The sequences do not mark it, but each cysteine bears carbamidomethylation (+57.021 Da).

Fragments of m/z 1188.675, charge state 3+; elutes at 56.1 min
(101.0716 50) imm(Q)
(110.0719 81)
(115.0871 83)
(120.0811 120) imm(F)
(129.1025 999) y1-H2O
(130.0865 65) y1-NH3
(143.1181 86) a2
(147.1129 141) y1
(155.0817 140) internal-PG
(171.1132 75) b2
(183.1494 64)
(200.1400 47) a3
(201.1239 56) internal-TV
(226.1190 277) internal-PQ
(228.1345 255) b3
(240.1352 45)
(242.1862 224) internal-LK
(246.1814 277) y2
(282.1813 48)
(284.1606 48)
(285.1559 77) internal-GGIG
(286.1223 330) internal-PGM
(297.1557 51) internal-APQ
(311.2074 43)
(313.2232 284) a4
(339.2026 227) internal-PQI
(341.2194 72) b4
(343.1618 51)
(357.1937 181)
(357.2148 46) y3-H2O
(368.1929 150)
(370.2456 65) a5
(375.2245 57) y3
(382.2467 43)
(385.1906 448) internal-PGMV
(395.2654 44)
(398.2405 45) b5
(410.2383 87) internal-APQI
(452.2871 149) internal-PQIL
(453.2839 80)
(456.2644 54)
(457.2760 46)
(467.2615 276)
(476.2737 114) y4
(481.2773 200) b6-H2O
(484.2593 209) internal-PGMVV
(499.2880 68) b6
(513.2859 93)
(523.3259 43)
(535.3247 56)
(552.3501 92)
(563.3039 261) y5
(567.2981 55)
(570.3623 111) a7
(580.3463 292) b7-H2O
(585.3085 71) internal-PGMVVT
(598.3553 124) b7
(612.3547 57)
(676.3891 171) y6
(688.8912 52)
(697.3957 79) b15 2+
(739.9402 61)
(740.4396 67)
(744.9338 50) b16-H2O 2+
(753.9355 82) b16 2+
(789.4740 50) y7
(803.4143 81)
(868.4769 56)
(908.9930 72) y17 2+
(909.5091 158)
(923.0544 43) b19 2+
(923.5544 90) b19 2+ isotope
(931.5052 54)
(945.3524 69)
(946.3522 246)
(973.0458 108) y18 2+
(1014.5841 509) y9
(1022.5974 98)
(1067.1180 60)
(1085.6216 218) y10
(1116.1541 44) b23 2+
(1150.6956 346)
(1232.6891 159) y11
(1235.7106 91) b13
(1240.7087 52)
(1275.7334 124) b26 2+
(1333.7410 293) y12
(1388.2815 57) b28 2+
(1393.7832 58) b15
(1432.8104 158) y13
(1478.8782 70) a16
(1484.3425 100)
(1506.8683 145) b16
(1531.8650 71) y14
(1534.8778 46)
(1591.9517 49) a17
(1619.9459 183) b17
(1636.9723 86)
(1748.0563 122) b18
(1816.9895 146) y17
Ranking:
  IGGIGTVPVGRVETGILKPGMVVTFAPQILSTEVK, very strong, 99%
Chemical formula: C162H275N41O46S
Theoretical neutral mass: 3563.0161 Da
Share of listed intensity explained: 74%
Bond coverage: 25 of 34
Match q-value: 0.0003
Order not shown by the fragments: I1-G2, P8-E13, T14-G15, G20-M21, P27-Q28

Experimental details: The sample was sourced from Macrostomum lignano. Recorded for this sample: strain: DV1. Digestion of the proteins employed trypsin. Mass spectrometer Q Exactive, fragmentation HCD.